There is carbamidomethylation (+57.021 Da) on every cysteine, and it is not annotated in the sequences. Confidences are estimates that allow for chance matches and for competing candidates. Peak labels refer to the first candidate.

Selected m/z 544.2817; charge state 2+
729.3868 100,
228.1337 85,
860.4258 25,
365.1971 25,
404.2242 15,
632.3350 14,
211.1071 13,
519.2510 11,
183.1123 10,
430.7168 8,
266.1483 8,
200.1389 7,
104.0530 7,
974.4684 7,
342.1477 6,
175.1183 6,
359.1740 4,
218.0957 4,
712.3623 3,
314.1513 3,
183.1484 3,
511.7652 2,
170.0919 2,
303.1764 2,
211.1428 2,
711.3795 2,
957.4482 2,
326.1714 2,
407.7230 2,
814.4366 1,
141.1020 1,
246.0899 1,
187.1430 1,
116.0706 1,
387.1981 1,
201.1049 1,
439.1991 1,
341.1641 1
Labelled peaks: 104.05 imm. M; 175.12 y1; 183.15 PL-CO internal; 200.14 a2; 211.11 b2-NH3; 211.14 PL internal; 218.10 NM-CO internal; 228.13 b2; 246.09 NM internal; 303.18 y2; 326.17 PLD internal; 341.16 b3-H2O; 342.15 b3-NH3; 359.17 b3; 365.20 y6^2+; 387.20 y3-NH3; 404.22 y3; 430.72 y7^2+; 439.20 b4-NH3; 519.25 y4; 632.34 y5; 711.38 y6-H2O; 712.36 y6-NH3; 729.39 y6; 860.43 y7; 957.45 y8-NH3; 974.47 y8
Match: LNMPLDTQR (0.99)
Formula: C45H78N14O15S
Calculated monoisotopic mass: 1086.5492 Da
Matched intensity: 92%
Cleavages seen: 8 of 8
Residues the ladder does not order: none

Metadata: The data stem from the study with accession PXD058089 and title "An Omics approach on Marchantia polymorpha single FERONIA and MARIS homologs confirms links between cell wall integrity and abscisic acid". The biological source of the sample is Marchantia polymorpha. Recorded for this sample: run type: fraction series; material: thallus with rhizoids; pooled conditions: Tak-1, Tak-2, Mpfer-1, Mpmri-1; extract: strong cation exchange fractionation; fraction: SCX fraction 6. The protease used was trypsin. Precursors were fragmented using HCD; instrument: Q Exactive Plus.